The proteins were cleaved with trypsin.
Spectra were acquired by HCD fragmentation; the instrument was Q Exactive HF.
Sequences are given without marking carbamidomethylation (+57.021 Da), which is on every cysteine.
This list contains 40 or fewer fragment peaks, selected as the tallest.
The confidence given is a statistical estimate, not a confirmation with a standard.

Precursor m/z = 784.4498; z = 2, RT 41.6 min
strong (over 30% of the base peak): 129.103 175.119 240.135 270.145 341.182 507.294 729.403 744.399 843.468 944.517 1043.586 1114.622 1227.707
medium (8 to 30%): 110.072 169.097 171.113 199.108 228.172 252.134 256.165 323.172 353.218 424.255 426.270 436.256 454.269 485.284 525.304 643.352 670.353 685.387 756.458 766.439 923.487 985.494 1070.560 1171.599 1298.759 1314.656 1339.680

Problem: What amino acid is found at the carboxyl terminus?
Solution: R = arginine.

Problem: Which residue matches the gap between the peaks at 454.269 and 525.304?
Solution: The match is alanine (A): gap 71.035, residue mass 71.037.

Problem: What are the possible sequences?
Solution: TPAALAVTVTGTPAAAR
Confidence: good

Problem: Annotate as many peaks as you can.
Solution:
944.517: y10
1043.586: y11
1114.622: y12
341.182: b4
744.399: y8
270.145: b3
240.135: internal PAA
175.119: y1
843.468: y9
1227.707: y13
507.294: b6-18
525.304: b6
169.097: internal PA
685.387: y15^2+
643.352: y7
454.269: b5
199.108: b2
436.256: b5-18
353.218: internal PAAL
424.255: internal PAALA
252.134: b3-18
485.284: y5
256.165: internal AAL
171.113: a2
426.270: a5
323.172: b4-18

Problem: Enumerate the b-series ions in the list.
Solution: b2, b3, b4, b5 and b6.